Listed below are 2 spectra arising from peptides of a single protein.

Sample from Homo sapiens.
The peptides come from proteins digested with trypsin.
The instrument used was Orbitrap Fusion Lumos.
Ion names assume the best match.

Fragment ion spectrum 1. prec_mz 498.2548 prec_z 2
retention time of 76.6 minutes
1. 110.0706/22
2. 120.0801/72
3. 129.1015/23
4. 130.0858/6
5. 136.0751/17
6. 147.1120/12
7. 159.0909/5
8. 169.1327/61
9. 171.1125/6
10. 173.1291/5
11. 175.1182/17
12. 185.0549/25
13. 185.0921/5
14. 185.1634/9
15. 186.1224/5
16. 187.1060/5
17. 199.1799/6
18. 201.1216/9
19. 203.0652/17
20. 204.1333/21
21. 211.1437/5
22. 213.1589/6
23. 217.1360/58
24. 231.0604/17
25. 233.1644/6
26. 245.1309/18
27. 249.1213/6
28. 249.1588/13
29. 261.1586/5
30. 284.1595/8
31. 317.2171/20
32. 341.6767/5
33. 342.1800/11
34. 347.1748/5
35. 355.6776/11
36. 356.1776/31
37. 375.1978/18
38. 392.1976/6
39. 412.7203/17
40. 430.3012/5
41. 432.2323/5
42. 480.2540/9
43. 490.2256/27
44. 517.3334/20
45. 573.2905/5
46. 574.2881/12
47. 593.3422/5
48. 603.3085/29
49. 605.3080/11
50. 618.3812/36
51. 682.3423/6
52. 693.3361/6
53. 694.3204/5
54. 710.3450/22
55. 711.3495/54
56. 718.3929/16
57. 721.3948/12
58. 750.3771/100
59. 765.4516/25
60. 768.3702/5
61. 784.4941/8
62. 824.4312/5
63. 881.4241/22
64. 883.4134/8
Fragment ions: {"imm(F)": 120.0801, "y6": 618.3812, "y7": 765.4516, "y1-18": 129.1015, "y2": 204.1333, "y3": 317.2171, "y5": 517.3334, "b2": 231.0604, "a2": 203.0652, "y1": 147.1120, "y1-17": 130.0858, "y4": 430.3012, "y8-17^2": 432.2323, "y2-17": 187.1060, "y2-18": 186.1224}
Suggested sequence: DDFTSIIGK
Confidence: 0.99
Other possibilities: n/a
Likely co-fragmented peptide: LMFLDAER (2+), giving y1 175.1182, b2 245.1309, y3 375.1978, b3 392.1976, y4 490.2256, y5 603.3085, y6 750.3771

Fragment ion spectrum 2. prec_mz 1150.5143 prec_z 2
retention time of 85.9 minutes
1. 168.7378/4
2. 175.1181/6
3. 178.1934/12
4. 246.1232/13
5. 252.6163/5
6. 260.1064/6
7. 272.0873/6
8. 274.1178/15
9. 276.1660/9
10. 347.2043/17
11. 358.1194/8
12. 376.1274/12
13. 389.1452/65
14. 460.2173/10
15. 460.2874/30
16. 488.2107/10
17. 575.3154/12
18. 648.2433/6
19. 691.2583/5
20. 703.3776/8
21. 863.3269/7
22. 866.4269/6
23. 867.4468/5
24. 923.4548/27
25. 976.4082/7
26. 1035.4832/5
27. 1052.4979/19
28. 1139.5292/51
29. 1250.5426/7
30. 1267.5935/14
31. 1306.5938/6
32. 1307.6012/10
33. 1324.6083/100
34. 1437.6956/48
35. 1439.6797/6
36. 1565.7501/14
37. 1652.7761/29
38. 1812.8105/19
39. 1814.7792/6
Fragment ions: {"y12": 1324.6083, "b3": 389.1452, "y10": 1139.5292, "y13": 1437.6956, "y4": 460.2874, "y15": 1652.7761, "y8": 923.4548, "y9": 1052.4979, "y16": 1812.8105, "y3": 347.2043, "b2": 274.1178, "y11": 1267.5935, "y14": 1565.7501, "a2": 246.1232, "int(C[Carbamidomethyl]SQ)": 376.1274, "y5": 575.3154, "y12-18 iso1": 1307.6012, "b4": 488.2107, "a4": 460.2173, "y2": 276.1660, "y6": 703.3776, "int(C[Carbamidomethyl]SQ-18)": 358.1194, "b7": 863.3269, "b8": 976.4082, "y12-18": 1306.5938, "y1": 175.1181, "b5": 648.2433, "int(VC[Carbamidomethyl])": 260.1064, "y7": 866.4269, "y9-17": 1035.4832}
Suggested sequence: SWDVC[Carbamidomethyl]SQLGQSEGYQDLATR
Confidence: 0.99
Other possibilities: n/a

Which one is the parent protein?
NBAS subunit of NRZ tethering complex (NBAS, A2RRP1).